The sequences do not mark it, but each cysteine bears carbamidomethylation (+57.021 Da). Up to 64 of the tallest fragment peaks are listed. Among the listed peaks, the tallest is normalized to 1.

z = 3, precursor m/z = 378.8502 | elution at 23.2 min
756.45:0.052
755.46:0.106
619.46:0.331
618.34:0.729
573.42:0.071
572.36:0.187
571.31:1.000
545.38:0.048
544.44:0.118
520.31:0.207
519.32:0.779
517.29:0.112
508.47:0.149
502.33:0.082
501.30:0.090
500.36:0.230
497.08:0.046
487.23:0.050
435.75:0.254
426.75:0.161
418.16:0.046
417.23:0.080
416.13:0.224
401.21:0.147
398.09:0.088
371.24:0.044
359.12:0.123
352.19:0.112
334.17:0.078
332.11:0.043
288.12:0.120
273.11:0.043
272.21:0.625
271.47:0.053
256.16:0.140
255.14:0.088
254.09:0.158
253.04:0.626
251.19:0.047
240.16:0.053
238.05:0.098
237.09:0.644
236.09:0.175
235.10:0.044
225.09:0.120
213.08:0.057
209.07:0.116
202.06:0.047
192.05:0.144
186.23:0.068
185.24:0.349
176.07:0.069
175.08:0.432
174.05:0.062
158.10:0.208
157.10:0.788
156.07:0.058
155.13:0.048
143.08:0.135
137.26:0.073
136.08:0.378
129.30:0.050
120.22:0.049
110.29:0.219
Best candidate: TYDHVCALR - 0.99
Mods: only the fixed ones
Backbone bonds with an ion: 7 of 8
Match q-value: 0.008
Protein's organism: Methylorubrum extorquens
Observed mass: 1133.529 Da
Peak labels: H immonium at 110.29, Y immonium at 136.08, y1-H2O at 157.10, y1 at 175.08, a2 at 237.09, y2 at 288.12, a3 at 352.19, y3 at 359.12, y7 2+ at 435.75, b4 or y8 2+ at 517.29, y4 at 519.32, y4 isotope at 520.31, y5 at 618.34, y5 isotope at 619.46, y6 at 755.46, y6 isotope at 756.45

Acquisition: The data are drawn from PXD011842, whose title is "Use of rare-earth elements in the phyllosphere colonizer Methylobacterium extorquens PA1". Biological source: Methylorubrum extorquens PA1. Experimental condition: strain: PA1; material: bacterial cells. Proteolysis was carried out with trypsin. Fragmentation: HCD; instrument: Orbitrap Fusion. Expect fragment mass errors of up to 0.5 m/z.